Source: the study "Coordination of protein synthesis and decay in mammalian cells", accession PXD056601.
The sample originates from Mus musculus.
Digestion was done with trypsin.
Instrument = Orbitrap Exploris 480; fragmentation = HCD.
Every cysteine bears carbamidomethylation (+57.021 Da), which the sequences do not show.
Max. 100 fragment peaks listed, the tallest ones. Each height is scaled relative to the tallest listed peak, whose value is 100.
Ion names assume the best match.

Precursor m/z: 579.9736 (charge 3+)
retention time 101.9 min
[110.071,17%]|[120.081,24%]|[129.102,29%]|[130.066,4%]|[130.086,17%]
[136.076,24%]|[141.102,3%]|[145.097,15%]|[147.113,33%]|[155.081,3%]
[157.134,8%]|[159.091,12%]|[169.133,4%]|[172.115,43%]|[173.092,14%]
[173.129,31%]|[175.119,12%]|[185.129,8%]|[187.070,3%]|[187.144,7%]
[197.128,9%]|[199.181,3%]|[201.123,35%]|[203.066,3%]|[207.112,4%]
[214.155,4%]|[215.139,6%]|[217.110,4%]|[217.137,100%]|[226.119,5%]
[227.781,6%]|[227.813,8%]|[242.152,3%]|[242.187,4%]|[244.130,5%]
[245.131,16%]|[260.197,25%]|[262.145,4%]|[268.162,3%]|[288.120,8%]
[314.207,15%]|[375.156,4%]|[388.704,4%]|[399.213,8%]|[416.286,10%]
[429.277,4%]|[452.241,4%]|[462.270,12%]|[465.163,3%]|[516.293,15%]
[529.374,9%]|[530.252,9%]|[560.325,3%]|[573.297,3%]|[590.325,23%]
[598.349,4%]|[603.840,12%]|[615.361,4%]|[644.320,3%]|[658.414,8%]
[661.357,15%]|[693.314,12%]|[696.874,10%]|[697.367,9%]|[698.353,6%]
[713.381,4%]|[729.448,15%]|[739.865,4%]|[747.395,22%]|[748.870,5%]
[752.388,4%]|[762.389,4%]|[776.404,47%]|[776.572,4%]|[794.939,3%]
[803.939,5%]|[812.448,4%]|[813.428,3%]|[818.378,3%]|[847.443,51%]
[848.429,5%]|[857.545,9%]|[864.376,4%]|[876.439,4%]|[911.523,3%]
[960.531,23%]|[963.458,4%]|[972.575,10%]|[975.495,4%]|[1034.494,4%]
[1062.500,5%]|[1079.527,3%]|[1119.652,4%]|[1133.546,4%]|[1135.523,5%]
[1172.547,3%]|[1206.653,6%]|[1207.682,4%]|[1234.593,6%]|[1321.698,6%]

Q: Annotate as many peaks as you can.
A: 217.137 a2+, 147.113 y1+, 129.102 y1-H2O+, 260.197 y2+, 120.081 immonium F, 747.395 y14++, 130.086 y1-NH3+, 245.131 b2+, 729.448 y7+, 661.357 y12++, 603.840 y11++, 696.874 y13++, 972.575 y9+, 416.286 y4+, 529.374 y5+, 857.545 y8+, 288.120 TAD internal, 658.414 y6+, 1321.698 y12+, 803.939 y15++, 1062.500 b10-H2O+, 242.187 y2-H2O+, 429.277 y8++, 1119.652 y10+, 739.865 b14++, 560.325 y10++, 794.939 y15-H2O++, 465.163 DSFD internal

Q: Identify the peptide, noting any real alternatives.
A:
#1 MLTADSFDKAELGVLK [high]

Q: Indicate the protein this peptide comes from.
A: tRNA (guanine(37)-N(1))-methyltransferase (Trmt5, Q9D0C4), residues 138 to 153.

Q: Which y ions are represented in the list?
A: y1, y2, y4, y5, y6, y7, y8, y9, y10, y11, y12, y13, y14 and y15.

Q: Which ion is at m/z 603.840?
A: m/z 603.840 is identified as y11++, representing the last 11 residues (SFDKAELGVLK), charge 2+.